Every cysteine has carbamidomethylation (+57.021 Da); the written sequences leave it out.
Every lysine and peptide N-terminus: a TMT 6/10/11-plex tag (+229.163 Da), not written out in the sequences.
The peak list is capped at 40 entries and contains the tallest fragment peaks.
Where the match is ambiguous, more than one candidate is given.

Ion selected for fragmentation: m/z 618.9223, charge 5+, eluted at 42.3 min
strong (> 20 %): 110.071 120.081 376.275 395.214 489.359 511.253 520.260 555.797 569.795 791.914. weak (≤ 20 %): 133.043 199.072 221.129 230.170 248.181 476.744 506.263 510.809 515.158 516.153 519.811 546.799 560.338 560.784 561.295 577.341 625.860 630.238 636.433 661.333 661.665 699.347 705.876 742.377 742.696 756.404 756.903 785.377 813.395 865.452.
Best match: LVRPE(-h2o)VDVMCTAFHDNEETFLK, probability 0.45; else LVRPEVD(-h2o)VMCTAFHDNEETFLK, probability 0.40; else something else, probability 0.15
These differ only in where the modification sits.
Protein: Albumin (ALB, P02768)
Species: Homo sapiens
Precursor neutral mass: 3089.575 Da
Fragment ions, taking the likeliest candidate:
ion	m/z
imm. H	110.071
imm. F	120.081
imm. C(cam)	133.043
intact tag	230.170
y1	376.275
y2	489.359
b7++	510.809
y7-NH3++	546.799
b8++	560.338
b9++	625.860
y3	636.433
b15+++	661.333
b15+++ isotope	661.665
b16+++	699.347
b10++	705.876
b11++	756.404
b11++ isotope	756.903
b18+++	785.377
b12++	791.914
b13++	865.452

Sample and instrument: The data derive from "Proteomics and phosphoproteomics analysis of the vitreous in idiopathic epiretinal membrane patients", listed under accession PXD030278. The specimen is from Homo sapiens. The sample: material: vitreous humor. Proteins were cut into peptides with trypsin. Fragmentation by HCD; spectra measured on Orbitrap Exploris 480.